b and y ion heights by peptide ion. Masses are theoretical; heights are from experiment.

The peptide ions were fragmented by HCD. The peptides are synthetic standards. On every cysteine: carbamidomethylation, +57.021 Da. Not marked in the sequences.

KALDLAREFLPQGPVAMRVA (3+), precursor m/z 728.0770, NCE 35
(189.123 m/z, 35) (y2),
(200.139 m/z, 151) (b2),
(313.223 m/z, 93) (b3),
(345.224 m/z, 81) (y3),
(372.215 m/z, 163) (y7^2),
(384.740 m/z, 23) (b7^2),
(400.726 m/z, 23) (y8^2),
(428.250 m/z, 116) (b4),
(449.261 m/z, 105) (b8^2),
(464.755 m/z, 23) (y9^2),
(476.265 m/z, 139) (y4),
(513.282 m/z, 523) (y10^2),
(522.795 m/z, 314) (b9^2),
(541.334 m/z, 46) (b5),
(547.302 m/z, 395) (y5),
(569.824 m/z, 23) (y11^2),
(579.338 m/z, 360) (b10^2),
(627.864 m/z, 116) (b11^2),
(646.370 m/z, 174) (y6),
(691.893 m/z, 81) (b12^2),
(720.404 m/z, 70) (b13^2),
(743.423 m/z, 511) (y7),
(768.473 m/z, 12) (b7),
(785.930 m/z, 46) (y14^2),
(800.445 m/z, 999) (y8),
(818.464 m/z, 23) (b15^2),
(821.448 m/z, 174) (y15^2),
(877.990 m/z, 418) (y16^2),
(897.515 m/z, 58) (b8),
(928.503 m/z, 244) (y9),
(935.504 m/z, 325) (y17^2),
(992.046 m/z, 569) (y18^2),
(1025.556 m/z, 639) (y10),
(1027.564 m/z, 732) (y19^2),
(1044.584 m/z, 151) (b9),
(1138.640 m/z, 35) (y11),
(1157.668 m/z, 325) (b10),
(1382.779 m/z, 12) (b12),
(1439.801 m/z, 23) (b13)

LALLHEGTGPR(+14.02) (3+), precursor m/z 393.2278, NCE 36
(172.108 m/z, 60) (y3^2),
(185.128 m/z, 270) (b2),
(189.135 m/z, 140) (y1),
(286.187 m/z, 50) (y2),
(298.213 m/z, 10) (b3),
(343.209 m/z, 90) (y3),
(384.193 m/z, 649) (y7^2),
(440.735 m/z, 70) (y8^2),
(444.257 m/z, 70) (y4),
(497.277 m/z, 10) (y9^2),
(501.278 m/z, 789) (y5),
(532.796 m/z, 20) (y10^2),
(630.321 m/z, 999) (y6),
(767.379 m/z, 370) (y7),
(880.464 m/z, 110) (y8)

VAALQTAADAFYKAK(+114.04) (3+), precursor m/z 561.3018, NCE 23
(171.113 m/z, 460) (b2),
(242.150 m/z, 380) (b3),
(261.156 m/z, 300) (y1),
(332.193 m/z, 140) (y2),
(355.234 m/z, 170) (b4),
(385.713 m/z, 190) (y5^2),
(421.232 m/z, 260) (y6^2),
(460.288 m/z, 270) (y3),
(478.745 m/z, 80) (y7^2),
(483.293 m/z, 150) (b5),
(600.306 m/z, 230) (y10^2),
(623.351 m/z, 999) (y4),
(655.377 m/z, 260) (b7),
(664.336 m/z, 490) (y11^2),
(711.375 m/z, 280) (b14^2),
(720.878 m/z, 250) (y12^2),
(756.396 m/z, 619) (y13^2),
(770.420 m/z, 699) (y5),
(791.915 m/z, 410) (y14^2),
(841.457 m/z, 490) (y6),
(912.479 m/z, 240) (b10),
(956.484 m/z, 150) (y7),
(1027.521 m/z, 170) (y8)

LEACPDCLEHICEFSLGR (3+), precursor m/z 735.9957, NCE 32
(175.119 m/z, 40) (y1),
(232.140 m/z, 40) (y2),
(243.134 m/z, 549) (b2),
(314.171 m/z, 190) (b3),
(345.224 m/z, 20) (y3),
(432.257 m/z, 70) (y4),
(474.202 m/z, 40) (b4),
(559.774 m/z, 40) (y9^2),
(579.325 m/z, 70) (y5),
(624.296 m/z, 20) (y10^2),
(680.838 m/z, 20) (y11^2),
(708.367 m/z, 60) (y6),
(760.853 m/z, 150) (y12^2),
(818.366 m/z, 110) (y13^2),
(846.312 m/z, 10) (b7),
(866.893 m/z, 999) (y14^2),
(868.398 m/z, 420) (y7),
(946.908 m/z, 160) (y15^2),
(981.482 m/z, 130) (y8),
(982.427 m/z, 250) (y16^2),
(1046.948 m/z, 40) (y17^2),
(1118.541 m/z, 170) (y9),
(1247.584 m/z, 80) (y10),
(1360.668 m/z, 20) (y11)

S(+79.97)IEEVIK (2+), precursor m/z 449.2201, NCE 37
(147.113 m/z, 719) (y1),
(260.197 m/z, 829) (y2),
(359.265 m/z, 280) (y3),
(488.308 m/z, 280) (y4),
(617.350 m/z, 999) (y5),
(730.435 m/z, 80) (y6)

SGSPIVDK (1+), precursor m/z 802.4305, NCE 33
(145.061 m/z, 30) (b2),
(147.113 m/z, 180) (y1),
(232.093 m/z, 130) (b3),
(262.140 m/z, 490) (y2),
(329.146 m/z, 470) (b4),
(361.208 m/z, 999) (y3),
(442.230 m/z, 889) (b5),
(474.292 m/z, 100) (y4),
(541.298 m/z, 280) (b6),
(571.345 m/z, 959) (y5),
(656.325 m/z, 80) (b7),
(658.377 m/z, 140) (y6),
(715.398 m/z, 50) (y7)

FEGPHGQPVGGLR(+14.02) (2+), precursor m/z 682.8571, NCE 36
(189.135 m/z, 420) (y1),
(334.140 m/z, 110) (b3),
(416.262 m/z, 100) (y4),
(467.764 m/z, 330) (y9^2),
(515.330 m/z, 50) (y5),
(516.291 m/z, 160) (y10^2),
(544.802 m/z, 390) (y11^2),
(568.251 m/z, 50) (b5),
(612.383 m/z, 979) (y6),
(625.273 m/z, 50) (b6),
(740.441 m/z, 180) (y7),
(753.331 m/z, 190) (b7),
(797.463 m/z, 999) (y8),
(934.522 m/z, 240) (y9),
(1031.574 m/z, 40) (y10),
(1088.596 m/z, 100) (y11)

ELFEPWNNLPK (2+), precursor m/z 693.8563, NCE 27
(147.113 m/z, 30) (y1),
(243.134 m/z, 400) (b2),
(244.166 m/z, 250) (y2),
(357.250 m/z, 30) (y3),
(390.202 m/z, 160) (b3),
(434.737 m/z, 599) (y7^2),
(471.293 m/z, 30) (y4),
(499.259 m/z, 10) (y8^2),
(519.245 m/z, 80) (b4),
(572.793 m/z, 20) (y9^2),
(585.336 m/z, 70) (y5),
(771.415 m/z, 50) (y6),
(868.468 m/z, 999) (y7),
(997.510 m/z, 150) (y8),
(1143.547 m/z, 20) (b9),
(1144.579 m/z, 160) (y9)

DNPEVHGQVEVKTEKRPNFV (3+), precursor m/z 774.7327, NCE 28
(230.077 m/z, 240) (b2),
(327.130 m/z, 55) (b3),
(456.173 m/z, 185) (b4),
(476.250 m/z, 55) (y4),
(495.772 m/z, 92) (y8^2),
(555.241 m/z, 74) (b5),
(559.819 m/z, 92) (y9^2),
(609.354 m/z, 203) (y10^2),
(632.352 m/z, 55) (y5),
(692.300 m/z, 74) (b6),
(717.355 m/z, 19) (b13^2),
(723.409 m/z, 55) (y12^2),
(760.446 m/z, 130) (y6),
(787.438 m/z, 74) (y13^2),
(815.949 m/z, 481) (y14^2),
(884.479 m/z, 999) (y15^2),
(889.489 m/z, 74) (y7),
(934.013 m/z, 407) (y16^2),
(990.537 m/z, 296) (y8),
(998.534 m/z, 203) (y17^2),
(1047.061 m/z, 388) (y18^2),
(1105.491 m/z, 74) (b10),
(1118.632 m/z, 74) (y9),
(1204.559 m/z, 55) (b11)

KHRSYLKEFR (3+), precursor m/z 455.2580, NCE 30
(175.119 m/z, 90) (y1),
(290.166 m/z, 40) (y4^2),
(322.187 m/z, 240) (y2),
(336.682 m/z, 30) (b5^2),
(346.708 m/z, 20) (y5^2),
(393.224 m/z, 90) (b6^2),
(451.230 m/z, 190) (y3),
(457.272 m/z, 30) (b7^2),
(521.793 m/z, 40) (b8^2),
(549.806 m/z, 100) (y8^2),
(579.325 m/z, 200) (y4),
(595.327 m/z, 20) (b9^2),
(618.336 m/z, 999) (y9^2),
(672.358 m/z, 30) (b5),
(692.409 m/z, 40) (y5),
(785.442 m/z, 50) (b6),
(942.504 m/z, 20) (y7)

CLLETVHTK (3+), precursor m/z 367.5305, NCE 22
(147.113 m/z, 67) (y1),
(193.113 m/z, 135) (y3^2),
(242.648 m/z, 34) (y4^2),
(248.160 m/z, 157) (y2),
(274.122 m/z, 314) (b2),
(293.171 m/z, 146) (y5^2),
(357.693 m/z, 135) (y6^2),
(385.219 m/z, 359) (y3),
(387.206 m/z, 157) (b3),
(414.235 m/z, 999) (y7^2),
(427.215 m/z, 22) (b7^2),
(470.777 m/z, 168) (y8^2),
(477.739 m/z, 34) (b8^2),
(484.288 m/z, 135) (y4),
(516.249 m/z, 67) (b4),
(585.336 m/z, 662) (y5),
(617.296 m/z, 67) (b5),
(714.378 m/z, 427) (y6),
(827.462 m/z, 45) (y7)

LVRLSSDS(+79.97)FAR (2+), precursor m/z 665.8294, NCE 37
(175.119 m/z, 999) (y1),
(213.160 m/z, 250) (b2),
(246.156 m/z, 120) (y2),
(369.261 m/z, 340) (b3),
(393.224 m/z, 180) (y3),
(656.409 m/z, 120) (b6),
(771.436 m/z, 480) (b7)